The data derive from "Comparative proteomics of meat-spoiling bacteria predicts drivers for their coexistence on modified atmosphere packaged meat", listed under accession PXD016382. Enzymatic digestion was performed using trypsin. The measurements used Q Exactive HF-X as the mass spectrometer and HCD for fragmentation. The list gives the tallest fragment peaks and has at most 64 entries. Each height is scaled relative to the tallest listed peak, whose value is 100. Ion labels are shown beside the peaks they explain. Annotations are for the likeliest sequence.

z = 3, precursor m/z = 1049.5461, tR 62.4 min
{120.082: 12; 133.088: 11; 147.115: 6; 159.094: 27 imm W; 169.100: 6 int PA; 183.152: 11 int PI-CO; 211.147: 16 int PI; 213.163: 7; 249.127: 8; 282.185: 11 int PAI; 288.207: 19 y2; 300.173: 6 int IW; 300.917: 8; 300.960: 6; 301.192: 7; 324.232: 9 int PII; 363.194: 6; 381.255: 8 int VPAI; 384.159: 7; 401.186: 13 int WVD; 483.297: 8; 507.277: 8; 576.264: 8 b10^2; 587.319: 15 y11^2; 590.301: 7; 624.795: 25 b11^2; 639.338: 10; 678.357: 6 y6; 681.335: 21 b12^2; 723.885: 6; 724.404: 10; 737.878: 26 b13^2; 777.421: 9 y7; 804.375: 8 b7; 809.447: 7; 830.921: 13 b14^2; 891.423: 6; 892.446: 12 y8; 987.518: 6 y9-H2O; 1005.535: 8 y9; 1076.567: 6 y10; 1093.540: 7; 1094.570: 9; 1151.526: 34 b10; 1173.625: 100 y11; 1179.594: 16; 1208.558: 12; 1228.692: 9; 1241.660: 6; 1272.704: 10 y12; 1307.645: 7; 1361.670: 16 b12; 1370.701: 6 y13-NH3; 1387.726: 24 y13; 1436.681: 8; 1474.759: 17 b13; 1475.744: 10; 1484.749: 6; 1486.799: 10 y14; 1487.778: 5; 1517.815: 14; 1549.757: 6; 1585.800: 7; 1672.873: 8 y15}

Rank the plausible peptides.
* RPNYGTDSPYPIIWVDVPAIDVSSTDLR: 0.99

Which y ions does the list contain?
y2, y6, y7, y8, y9, y10, y11, y12, y13, y14 and y15.